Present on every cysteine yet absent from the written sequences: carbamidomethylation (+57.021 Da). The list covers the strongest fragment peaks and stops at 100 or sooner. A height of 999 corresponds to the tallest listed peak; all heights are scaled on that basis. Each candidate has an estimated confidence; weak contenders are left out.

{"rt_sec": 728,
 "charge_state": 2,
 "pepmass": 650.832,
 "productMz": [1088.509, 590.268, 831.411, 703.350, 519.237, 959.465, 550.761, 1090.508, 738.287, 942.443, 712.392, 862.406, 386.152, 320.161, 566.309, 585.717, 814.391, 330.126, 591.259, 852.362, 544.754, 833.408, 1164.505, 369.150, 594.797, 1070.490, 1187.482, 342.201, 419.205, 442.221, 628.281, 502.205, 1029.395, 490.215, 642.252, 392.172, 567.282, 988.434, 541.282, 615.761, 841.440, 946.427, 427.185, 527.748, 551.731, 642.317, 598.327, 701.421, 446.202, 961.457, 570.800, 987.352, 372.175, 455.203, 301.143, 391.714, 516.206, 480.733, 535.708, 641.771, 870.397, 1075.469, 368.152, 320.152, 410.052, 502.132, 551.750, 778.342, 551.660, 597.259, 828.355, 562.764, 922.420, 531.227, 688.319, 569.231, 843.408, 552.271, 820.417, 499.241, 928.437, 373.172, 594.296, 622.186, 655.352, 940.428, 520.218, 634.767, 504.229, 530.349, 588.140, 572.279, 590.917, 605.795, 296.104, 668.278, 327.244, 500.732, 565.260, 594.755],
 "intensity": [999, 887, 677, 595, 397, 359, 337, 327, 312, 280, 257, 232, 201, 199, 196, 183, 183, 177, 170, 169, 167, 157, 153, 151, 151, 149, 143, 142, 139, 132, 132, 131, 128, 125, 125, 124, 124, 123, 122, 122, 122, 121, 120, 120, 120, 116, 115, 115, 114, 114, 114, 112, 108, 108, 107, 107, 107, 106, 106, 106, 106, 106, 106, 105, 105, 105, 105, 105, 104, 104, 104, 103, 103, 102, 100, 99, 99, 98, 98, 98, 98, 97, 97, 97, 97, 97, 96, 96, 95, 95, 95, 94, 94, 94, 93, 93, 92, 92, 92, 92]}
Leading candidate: LVEQQLAEENK
Reliability: firm
Mods: none; Molecular formula: C55H93N15O21; Calculated mass: 1299.6670 Da; Explained intensity: 35%; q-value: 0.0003; Residues whose order the peaks leave open: E8-K11
Peak annotations: 330.126 is internal AEE, 342.201 is b_3+, 373.172 is y_3-NH3+, 442.221 is internal QLAE, 502.205 is y_4-NH3+, 519.237 is y_4+, 544.754 is y_9++, 590.268 is y_5+, 594.296 is y_10++, 598.327 is b_5+, 642.317 is p-NH3++, 703.350 is y_6+, 814.391 is y_7-NH3+, 831.411 is y_7+, 942.443 is y_8-NH3+, 959.465 is y_8+, 1070.490 is y_9-H2O+, 1088.509 is y_9+

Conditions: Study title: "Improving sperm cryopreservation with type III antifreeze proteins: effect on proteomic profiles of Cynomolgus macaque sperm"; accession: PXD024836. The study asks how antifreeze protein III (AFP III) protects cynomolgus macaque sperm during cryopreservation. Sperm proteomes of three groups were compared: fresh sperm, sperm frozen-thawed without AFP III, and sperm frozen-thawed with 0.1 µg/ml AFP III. Conditions of this sample: organism: Macaca fascicularis; material: sperm. Digestion: trypsin. Measured on timsTOF Pro.